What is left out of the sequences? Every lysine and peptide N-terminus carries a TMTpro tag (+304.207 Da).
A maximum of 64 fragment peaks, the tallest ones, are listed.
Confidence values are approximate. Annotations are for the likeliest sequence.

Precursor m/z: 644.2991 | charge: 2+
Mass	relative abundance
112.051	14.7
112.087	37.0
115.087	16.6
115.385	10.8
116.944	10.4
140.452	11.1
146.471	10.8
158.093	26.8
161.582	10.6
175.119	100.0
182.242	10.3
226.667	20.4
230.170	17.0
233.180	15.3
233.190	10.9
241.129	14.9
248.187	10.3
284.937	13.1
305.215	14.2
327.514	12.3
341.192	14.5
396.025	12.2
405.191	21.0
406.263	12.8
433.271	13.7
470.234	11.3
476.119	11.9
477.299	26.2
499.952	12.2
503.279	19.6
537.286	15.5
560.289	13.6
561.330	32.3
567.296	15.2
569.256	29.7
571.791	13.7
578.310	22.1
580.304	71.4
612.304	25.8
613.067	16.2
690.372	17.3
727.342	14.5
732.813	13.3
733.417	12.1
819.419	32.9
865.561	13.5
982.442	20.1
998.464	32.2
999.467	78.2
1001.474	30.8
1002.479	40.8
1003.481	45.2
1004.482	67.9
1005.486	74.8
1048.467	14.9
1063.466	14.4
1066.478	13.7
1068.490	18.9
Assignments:
y1 +R: 175.12
b1 +Q: 433.27
b2 +Q: 561.33
b3 +E: 690.37
b4 +E: 819.42
y1-NH3: 158.09
y3-CH4SO: 405.19
prec-CH4SO 2+: 612.30
imm. R-NH3: 112.09
intact tag: 305.22
Potential peptides:
#1 QQEEM[+15.9949]M[+15.9949]R - almost certain, 98%
Precursor error: -6.5 ppm
Matched intensity: 24%
Cleavages seen: 5 of 6
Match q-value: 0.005
Protein match: Non-POU domain-containing octamer-binding protein (NONO, Q15233)
Residues: 358-364
Measured neutral mass: 1286.584 Da
Order not fixed by the main ion series: none

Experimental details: The sample was taken from Homo sapiens. LNCaP nuclear lysates treated with RNA ligands; SPROX, TPP or triple helix pulldown; iFASP digestion, TMT 16-plex labelling, offline C18 cleanup; LC-MS/MS on Orbitrap Exploris 480. Recorded for this sample: strain: LNCaP; material: nuclear lysate. The protein sample was treated with trypsin for digestion. Spectra from Orbitrap Exploris 480, fragmentation method HCD.